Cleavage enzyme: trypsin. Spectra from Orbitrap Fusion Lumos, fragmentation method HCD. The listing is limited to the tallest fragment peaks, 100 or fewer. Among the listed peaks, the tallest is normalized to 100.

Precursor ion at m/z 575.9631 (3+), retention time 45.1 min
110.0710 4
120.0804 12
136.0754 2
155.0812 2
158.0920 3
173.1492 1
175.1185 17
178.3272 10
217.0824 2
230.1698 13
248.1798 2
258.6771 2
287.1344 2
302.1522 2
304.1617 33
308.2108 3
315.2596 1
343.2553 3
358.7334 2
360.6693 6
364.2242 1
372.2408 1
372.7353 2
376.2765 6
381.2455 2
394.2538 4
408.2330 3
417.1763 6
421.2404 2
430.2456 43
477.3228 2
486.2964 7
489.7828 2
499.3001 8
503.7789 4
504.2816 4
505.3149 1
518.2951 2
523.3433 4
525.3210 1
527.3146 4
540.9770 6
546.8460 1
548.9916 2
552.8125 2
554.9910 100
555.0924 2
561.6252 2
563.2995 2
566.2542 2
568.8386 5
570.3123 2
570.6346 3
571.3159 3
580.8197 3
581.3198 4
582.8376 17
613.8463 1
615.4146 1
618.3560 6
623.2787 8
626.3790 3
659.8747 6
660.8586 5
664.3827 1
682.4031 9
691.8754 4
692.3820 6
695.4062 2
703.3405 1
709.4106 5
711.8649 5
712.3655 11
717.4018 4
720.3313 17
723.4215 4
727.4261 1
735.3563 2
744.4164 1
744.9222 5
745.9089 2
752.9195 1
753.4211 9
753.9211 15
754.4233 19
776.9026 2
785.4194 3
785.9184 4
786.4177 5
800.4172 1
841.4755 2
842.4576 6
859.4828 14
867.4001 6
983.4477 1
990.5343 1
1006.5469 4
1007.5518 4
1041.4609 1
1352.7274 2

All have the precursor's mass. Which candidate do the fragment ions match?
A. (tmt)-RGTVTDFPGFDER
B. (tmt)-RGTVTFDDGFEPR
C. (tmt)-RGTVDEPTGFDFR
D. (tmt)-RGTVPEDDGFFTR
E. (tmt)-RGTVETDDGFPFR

A, peptide (tmt)-RGTVTDFPGFDER. Matched b and y ions by option: 14 for A, 6 for B, 1 for C, 2 for D and 1 for E.

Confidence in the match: 0.99
Identified fragments:
ion	m/z
F immonium	120.0804
y1-NH3+	158.0920
y1+	175.1185
whole tag	230.1698
y2-NH3+	287.1344
internal FPG	302.1522
y2+	304.1617
y6++	360.6693
b5++	372.7353
internal DFPG	417.1763
b6-H2O++	421.2404
b6++	430.2456
b7++	503.7789
b7++ iso1	504.2816
b3-NH3+	527.3146
y4+	566.2542
b9++	580.8197
b9++ iso1	581.3198
y5+	623.2787
b4-NH3+	626.3790
b11++	711.8649
y6+	720.3313
b5-NH3+	727.4261
b6-H2O+	841.4755
b6-NH3+	842.4576
b6+	859.4828
y7+	867.4001
b7+	1006.5469
b7+ iso1	1007.5518